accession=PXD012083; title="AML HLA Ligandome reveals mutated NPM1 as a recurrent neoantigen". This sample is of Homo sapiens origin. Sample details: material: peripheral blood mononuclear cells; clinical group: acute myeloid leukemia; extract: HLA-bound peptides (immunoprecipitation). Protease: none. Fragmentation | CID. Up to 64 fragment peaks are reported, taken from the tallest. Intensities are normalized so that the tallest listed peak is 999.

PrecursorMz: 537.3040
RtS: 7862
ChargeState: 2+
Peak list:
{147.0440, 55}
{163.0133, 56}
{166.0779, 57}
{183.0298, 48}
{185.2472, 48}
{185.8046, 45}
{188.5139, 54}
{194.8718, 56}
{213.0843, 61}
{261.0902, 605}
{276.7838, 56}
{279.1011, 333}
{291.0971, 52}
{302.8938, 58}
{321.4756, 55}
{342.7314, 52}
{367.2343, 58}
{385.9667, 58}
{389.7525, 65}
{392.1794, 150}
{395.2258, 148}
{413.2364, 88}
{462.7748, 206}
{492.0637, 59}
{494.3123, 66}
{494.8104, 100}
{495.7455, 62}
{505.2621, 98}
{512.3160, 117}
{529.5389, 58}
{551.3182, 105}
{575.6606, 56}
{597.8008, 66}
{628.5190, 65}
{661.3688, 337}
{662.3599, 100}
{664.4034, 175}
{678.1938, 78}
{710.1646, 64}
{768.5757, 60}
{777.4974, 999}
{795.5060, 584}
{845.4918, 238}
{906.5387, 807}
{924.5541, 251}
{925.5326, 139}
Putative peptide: EVAIRLLEM
Confidence in the match: confident
Modified residues: none
Molecular formula: C47H84N12O14S
Monoisotopic mass: 1072.5951 Da
Precursor error: -1.5 ppm
Intensity explained: 72%
Protein's organism: Homo sapiens
Observed mass: 1072.593 Da
Fragment assignments:
279.1011 → y_2
392.1794 → y_3
505.2621 → y_4
661.3688 → y_5
845.4918 → y_7
413.2364 → b_4
795.5060 → b_7
924.5541 → b_8
462.7748 → b_8++
261.0902 → y_2-H2O
395.2258 → b_4-H2O
664.4034 → b_6-H2O
777.4974 → b_7-H2O
906.5387 → b_8-H2O
512.3160 → internal RLLE